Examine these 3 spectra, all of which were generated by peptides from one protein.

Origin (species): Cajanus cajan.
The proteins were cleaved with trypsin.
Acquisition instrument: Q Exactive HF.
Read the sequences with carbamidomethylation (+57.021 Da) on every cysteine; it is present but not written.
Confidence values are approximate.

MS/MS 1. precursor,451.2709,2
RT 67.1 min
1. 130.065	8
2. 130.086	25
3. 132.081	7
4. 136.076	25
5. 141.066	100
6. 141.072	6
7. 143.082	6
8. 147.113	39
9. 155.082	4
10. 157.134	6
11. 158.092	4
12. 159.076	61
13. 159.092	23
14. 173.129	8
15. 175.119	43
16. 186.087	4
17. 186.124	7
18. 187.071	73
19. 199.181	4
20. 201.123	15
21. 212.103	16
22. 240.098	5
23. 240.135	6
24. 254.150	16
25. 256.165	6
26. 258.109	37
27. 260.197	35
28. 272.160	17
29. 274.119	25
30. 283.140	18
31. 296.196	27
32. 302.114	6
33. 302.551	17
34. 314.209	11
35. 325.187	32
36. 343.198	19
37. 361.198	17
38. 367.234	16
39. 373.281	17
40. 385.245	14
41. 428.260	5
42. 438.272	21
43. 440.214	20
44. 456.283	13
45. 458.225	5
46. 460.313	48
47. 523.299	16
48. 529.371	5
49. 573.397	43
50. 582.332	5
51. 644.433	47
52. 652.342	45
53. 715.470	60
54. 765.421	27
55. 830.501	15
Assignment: ADAALSLLK, 99%
Peak identities:
147.113,y1
260.197,y2
373.281,y3
460.313,y4
573.397,y5
644.433,y6
715.470,y7
830.501,y8
187.071,b2
258.109,b3
130.086,y1-NH3
314.209,y6-NH3 2+
240.098,b3-H2O
159.076,a2
143.082,int AA
173.129,int LS-CO
201.123,int LS
254.150,int ALS-H2O
256.165,int AAL
272.160,int ALS
343.198,int AALS
385.245,int ALSL

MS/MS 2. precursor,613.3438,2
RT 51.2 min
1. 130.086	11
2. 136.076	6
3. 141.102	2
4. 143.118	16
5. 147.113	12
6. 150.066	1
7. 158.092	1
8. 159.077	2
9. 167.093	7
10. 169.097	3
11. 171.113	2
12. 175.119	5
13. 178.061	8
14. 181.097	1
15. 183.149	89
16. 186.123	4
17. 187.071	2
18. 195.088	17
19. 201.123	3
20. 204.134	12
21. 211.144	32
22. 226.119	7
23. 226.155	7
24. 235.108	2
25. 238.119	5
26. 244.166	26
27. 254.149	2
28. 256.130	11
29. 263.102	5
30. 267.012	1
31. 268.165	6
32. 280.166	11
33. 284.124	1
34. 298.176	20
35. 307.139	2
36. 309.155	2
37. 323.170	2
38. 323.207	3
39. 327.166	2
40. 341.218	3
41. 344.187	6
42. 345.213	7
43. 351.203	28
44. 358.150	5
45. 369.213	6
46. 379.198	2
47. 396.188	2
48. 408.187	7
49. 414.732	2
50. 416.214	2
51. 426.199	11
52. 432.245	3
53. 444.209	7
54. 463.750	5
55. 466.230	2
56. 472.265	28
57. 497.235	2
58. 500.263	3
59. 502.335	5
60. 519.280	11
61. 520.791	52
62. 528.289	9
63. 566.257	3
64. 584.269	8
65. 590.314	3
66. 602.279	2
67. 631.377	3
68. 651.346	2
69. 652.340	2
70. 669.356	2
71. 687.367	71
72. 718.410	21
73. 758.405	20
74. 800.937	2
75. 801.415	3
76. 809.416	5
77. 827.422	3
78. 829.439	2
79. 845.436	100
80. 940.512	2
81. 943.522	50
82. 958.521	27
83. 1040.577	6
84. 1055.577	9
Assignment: GIPLSAPASSTPK, 99%
Peak identities:
147.113,y1
244.166,y2
345.213,y3
432.245,y4
519.280,y5
590.314,y6
687.367,y7
344.187,y7 2+
758.405,y8
845.436,y9
958.521,y10
1055.577,y11
528.289,y11 2+
171.113,b2
268.165,b3
130.086,y1-NH3
226.155,y2-H2O
669.356,y7-H2O
827.422,y9-H2O
940.512,y10-H2O
143.118,a2
238.119,int SAP-H2O
256.130,int SAP
280.166,int PLS-H2O
298.176,int PLS
327.166,int SAPA
369.213,int PLSA
444.209,int PASST

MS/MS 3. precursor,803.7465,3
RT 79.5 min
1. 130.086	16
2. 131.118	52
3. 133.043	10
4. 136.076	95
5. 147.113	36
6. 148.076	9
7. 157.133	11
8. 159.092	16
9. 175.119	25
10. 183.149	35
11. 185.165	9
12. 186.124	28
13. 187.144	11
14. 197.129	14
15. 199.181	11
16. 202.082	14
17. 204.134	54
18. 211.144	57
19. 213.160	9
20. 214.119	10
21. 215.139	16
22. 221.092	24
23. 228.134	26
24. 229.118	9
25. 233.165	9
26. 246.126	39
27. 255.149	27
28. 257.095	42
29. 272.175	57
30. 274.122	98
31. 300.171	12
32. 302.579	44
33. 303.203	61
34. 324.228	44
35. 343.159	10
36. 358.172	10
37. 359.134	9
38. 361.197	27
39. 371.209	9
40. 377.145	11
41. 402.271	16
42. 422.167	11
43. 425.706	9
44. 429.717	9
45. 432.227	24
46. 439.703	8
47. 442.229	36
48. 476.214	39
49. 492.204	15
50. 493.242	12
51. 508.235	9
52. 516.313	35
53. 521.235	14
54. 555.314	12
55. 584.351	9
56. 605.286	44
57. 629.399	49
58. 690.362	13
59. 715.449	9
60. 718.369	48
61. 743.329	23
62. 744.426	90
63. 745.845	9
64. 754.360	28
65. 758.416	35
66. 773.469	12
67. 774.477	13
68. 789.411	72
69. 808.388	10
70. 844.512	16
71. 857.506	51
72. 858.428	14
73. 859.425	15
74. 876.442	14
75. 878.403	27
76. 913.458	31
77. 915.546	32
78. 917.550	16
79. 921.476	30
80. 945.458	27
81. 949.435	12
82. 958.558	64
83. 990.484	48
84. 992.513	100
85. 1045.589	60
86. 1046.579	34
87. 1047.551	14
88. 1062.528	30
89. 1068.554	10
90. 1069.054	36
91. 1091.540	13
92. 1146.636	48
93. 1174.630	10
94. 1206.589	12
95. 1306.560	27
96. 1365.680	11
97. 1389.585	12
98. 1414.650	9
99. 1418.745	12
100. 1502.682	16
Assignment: ICPPHCILASNTSTIDLNVVGK, 95%
Peak identities:
147.113,y1
204.134,y2
303.203,y3
402.271,y4
516.313,y5
629.399,y6
744.426,y7
857.506,y8
958.558,y9
1045.589,y10
1146.636,y11
1418.745,y14
1068.554,y20 2+
274.122,b2
605.286,b5
878.403,b7
439.703,b7 2+
1062.528,b9
130.086,y1-NH3
186.124,y2-H2O
246.126,a2
343.159,int DLN
442.229,int DLNV
492.204,int CPPH
508.235,int PHCI
718.369,int PPHCIL
133.043,C(cam) immonium
Looks chimeric with: YGSNVPLLLM(ox)NSFNTHDDTQK (3+, m/z 804.05): b2 221.092, b4 422.167, b5 521.235, y6 743.329, y11 1306.560

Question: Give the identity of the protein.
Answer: Peroxisomal fatty acid beta-oxidation multifunctional protein (KK1_013290, A0A151TIU1).

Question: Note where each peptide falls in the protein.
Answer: ADAALSLLK (369-377), ICPPHCILASNTSTIDLNVVGK (412-433), GIPLSAPASSTPK (707-719).

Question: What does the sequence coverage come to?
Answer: The coverage comes to 44 of 724 residues, or 6%.